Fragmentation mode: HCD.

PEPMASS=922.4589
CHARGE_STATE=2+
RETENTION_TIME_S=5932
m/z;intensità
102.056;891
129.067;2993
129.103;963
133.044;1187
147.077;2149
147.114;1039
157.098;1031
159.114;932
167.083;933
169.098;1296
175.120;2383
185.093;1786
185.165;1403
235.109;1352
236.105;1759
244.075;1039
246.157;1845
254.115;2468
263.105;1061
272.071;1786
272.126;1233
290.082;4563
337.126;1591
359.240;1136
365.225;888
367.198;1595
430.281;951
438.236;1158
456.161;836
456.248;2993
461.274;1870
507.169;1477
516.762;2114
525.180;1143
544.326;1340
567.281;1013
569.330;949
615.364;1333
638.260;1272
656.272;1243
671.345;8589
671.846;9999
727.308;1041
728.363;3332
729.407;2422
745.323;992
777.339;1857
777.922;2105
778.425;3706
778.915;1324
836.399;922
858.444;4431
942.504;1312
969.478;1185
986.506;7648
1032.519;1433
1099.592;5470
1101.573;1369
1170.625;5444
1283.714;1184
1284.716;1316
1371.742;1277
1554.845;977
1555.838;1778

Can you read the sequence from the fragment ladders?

With m/z 922.4589 and charge 2+, the precursor has a neutral mass of 1842.903 Da.

y series, read from the C-terminus, beginning at water plus a proton (19.018):
y1 175.120: +156.102 = R
y2 246.157: +71.037 = A
y3 359.240: +113.083 = L/I
y4 430.281: +71.041 = A
y5 544.326: +114.045 = N
y6 615.364: +71.038 = A
y7 729.407: +114.043 = N
y8 858.444: +129.037 = E
y9 986.506: +128.062 = Q
y10 1099.592: +113.086 = L/I
y11 1170.625: +71.033 = A
y12 1283.714: +113.089 = L/I
y? 1554.845: +271.131 = a gap that may be D + R (this step gives no order)
Spacing between the final y ion and MH+: 289.07 = a gap that may be C(+57.02) + E (this step gives no order)

b series read N-terminus first; origin at a proton (1.007):
b2 290.082: +289.075 = a gap that may be C(+57.02) + E (this step gives no order)
b? 745.323: +455.241 = a stretch of undetermined residues

Result: {289.075}{271.131}LALQENANALAR, incomplete where a mass is shown. L stands for leucine or isoleucine, which have the same mass.

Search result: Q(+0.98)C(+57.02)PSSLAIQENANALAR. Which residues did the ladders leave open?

Gap 289.075 -> Q(+0.98)C(+57.02) (289.073)
Gap 271.131 -> PSS (271.117)
The peptide's calculated mass is 1842.889 Da.

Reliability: 0.99
Fragment annotation:
102.06,a1
133.04,imm C(cam)
175.12,y1
246.16,y2
254.12,PSS-H2O internal
272.07,b2-H2O
272.13,PSS internal
290.08,b2
359.24,y3
430.28,y4
456.16,b4-H2O
456.25,PSSLA internal
544.33,y5
569.33,PSSLAI internal
615.36,y6
656.27,b6-H2O
727.31,b7-H2O
729.41,y7
745.32,b7
777.92,y15++
778.43,y15++ isotope
858.44,y8
969.48,y9-NH3
986.51,y9
1099.59,y10
1170.63,y11
1283.71,y12
1284.72,y12 isotope
1554.85,y15
1555.84,y15 isotope